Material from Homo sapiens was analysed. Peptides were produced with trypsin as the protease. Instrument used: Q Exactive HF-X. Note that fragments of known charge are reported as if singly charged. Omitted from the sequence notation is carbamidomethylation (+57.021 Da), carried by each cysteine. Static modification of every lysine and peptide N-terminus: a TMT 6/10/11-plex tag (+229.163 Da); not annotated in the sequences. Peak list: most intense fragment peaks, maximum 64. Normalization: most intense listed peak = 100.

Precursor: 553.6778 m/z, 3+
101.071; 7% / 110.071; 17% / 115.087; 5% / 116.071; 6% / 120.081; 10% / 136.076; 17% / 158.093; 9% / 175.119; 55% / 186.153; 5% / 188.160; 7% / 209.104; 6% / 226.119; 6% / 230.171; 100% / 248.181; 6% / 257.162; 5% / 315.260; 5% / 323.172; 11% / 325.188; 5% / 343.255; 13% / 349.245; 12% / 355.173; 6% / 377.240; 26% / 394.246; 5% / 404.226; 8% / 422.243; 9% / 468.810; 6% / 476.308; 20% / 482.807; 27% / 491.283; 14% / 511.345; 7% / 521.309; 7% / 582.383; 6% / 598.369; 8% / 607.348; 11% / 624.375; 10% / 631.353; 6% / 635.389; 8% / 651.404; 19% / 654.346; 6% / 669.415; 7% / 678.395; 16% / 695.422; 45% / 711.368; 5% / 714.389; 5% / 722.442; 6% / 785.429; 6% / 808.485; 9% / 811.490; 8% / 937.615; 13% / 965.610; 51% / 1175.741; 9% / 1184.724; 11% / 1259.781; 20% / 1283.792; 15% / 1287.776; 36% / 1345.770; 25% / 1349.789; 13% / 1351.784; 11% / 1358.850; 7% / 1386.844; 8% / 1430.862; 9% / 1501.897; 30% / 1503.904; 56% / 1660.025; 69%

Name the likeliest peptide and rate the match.
- FVMKPPQVVR [0.99]

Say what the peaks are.
101.071 [immonium Q], 120.081 [immonium F], 158.093 [y1-NH3], 175.119 [y1], 230.171 [intact tag], 257.162 [y2-NH3], 323.172 [int(PPQ)], 325.188 [int(PQV)], 349.245 [a1], 377.240 [b1], 422.243 [int(PPQV)], 476.308 [b2], 482.807 [b4^2], 521.309 [int(PPQVV)], 598.369 [y5], 607.348 [b3], 678.395 [y6-NH3], 695.422 [y6]